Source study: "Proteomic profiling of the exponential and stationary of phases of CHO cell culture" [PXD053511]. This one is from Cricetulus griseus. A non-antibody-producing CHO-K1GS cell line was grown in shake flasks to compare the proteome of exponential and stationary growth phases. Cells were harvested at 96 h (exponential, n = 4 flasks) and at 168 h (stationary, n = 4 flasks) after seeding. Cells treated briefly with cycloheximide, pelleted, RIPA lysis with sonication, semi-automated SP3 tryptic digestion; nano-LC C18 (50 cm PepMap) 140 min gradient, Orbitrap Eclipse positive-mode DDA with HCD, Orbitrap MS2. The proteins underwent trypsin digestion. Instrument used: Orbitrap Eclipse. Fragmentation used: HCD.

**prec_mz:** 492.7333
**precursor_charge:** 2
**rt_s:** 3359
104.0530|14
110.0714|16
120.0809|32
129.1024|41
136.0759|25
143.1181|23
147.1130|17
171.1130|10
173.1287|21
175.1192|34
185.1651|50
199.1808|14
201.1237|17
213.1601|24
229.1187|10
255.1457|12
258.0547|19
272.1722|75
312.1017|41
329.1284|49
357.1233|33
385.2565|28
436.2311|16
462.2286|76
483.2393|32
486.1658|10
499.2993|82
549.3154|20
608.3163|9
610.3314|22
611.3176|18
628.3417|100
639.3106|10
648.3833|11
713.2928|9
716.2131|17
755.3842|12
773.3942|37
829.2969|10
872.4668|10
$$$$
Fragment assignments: [(175.1192, "y_1"), (272.1722, "y_2"), (385.2565, "y_3"), (499.2993, "y_4"), (628.3417, "y_5"), (258.0547, "b_2"), (357.1233, "b_3"), (486.1658, "b_4"), (713.2928, "b_6"), (255.1457, "y_2-NH3"), (610.3314, "y_5-H2O"), (611.3176, "y_5-NH3"), (329.1284, "a_3"), (201.1237, "int. VE-CO"), (229.1187, "int. VE")]
Proposed peptides:
1. C(cam)N(-nh3)VENLPR 75%
Measured neutral mass: 983.452 Da